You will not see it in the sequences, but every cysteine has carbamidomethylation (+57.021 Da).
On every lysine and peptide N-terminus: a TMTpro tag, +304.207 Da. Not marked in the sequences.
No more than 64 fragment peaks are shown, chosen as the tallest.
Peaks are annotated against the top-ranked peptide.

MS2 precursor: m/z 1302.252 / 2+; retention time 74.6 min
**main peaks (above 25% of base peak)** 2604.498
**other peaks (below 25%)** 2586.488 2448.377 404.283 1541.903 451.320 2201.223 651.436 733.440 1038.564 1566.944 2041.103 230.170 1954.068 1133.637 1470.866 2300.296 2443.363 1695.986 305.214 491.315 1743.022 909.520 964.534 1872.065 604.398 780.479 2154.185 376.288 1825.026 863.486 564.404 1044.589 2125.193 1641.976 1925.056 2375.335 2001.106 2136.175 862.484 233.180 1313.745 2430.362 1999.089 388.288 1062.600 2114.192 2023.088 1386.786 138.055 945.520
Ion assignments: y1 at 451.320, y2 at 564.404, y3 at 651.436, y4 at 780.479, y5 at 909.520, y6 at 1038.564, y7 at 1470.866, y8 at 1541.903, b1 at 404.283, b2 at 491.315, b3 at 604.398, b4 at 733.440, b5 at 862.484, b7 at 1062.600, b8 at 1133.637, b6-H2O at 945.520, b7-H2O at 1044.589, b13-NH3 at 2023.088, a1 at 376.288, whole tag at 305.214
Candidate: VSIEETVAKEEESLK
Confidence: 99%
Chemical formula: C96[13C]21H198N20[15N]6O38 | Calculated mass: 2602.4887 Da | Matched intensity: 27% | Protein: Microtubule-associated protein 2 (Map2, P15146) | Position in protein: 448-462 | Organism: Rattus norvegicus | Neutral mass: 2602.489 Da

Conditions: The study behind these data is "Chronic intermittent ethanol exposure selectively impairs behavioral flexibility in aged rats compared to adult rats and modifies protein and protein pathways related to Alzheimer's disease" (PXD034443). The specimen is from Rattus norvegicus. Conditions of this sample: material: hippocampus; time: young adult (8 weeks old at start); tmt mix: ethanol gavage and water gavage rats; fraction: 20. Digested with trypsin. The instrument in this experiment was Q Exactive HF.